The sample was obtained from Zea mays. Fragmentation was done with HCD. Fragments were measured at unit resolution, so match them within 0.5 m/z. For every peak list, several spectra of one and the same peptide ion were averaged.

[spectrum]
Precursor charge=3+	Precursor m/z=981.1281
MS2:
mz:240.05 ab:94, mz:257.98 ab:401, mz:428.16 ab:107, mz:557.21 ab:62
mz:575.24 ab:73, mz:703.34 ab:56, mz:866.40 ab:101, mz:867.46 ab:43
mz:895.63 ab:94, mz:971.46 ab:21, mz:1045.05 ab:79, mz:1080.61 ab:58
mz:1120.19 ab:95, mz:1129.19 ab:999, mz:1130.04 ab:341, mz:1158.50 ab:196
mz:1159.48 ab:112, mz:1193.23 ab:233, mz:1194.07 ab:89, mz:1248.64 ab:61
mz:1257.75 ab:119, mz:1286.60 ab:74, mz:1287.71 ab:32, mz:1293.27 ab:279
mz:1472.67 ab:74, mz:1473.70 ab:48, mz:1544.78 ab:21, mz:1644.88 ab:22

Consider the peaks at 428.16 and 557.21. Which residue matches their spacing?
The observed gap, 129.05, agrees with the residue mass of glutamate (E), 129.04.

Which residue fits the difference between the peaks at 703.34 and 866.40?
Observed difference: 163.06. Matching residue: tyrosine (Y). Residue mass: 163.06.

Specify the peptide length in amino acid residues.
Peptide length = 27 residues.

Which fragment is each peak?
575.24: y5+, 703.34: y6+ +Q, 866.40: y7+ +Y, 1158.50: y9+ +YE, 1286.60: y10+ +K, 1472.67: y12+ +GE, 1644.88: y14+ +TA, 1045.05: y18++, 1080.61: y19++ +A, 1129.19: y20++ +P, 1193.23: y21++ +K, 1257.75: y22++ +E, 1293.27: y23++ +A, 895.63: y24+++ +V, 257.98: b3+ +DAA, 428.16: b5+ +VA, 557.21: b6+ +E, 1248.64: y22-H2O++, 240.05: b3-H2O+, 1120.19: b21++ or y20-H2O++, 867.46: y7+ isotope, 1159.48: y9+ isotope, 1287.71: y10+ isotope, 1473.70: y12+ isotope

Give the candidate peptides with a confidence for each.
{"DAAVAEKPAGEEETAGEKYEYQAEVTR": "99%"}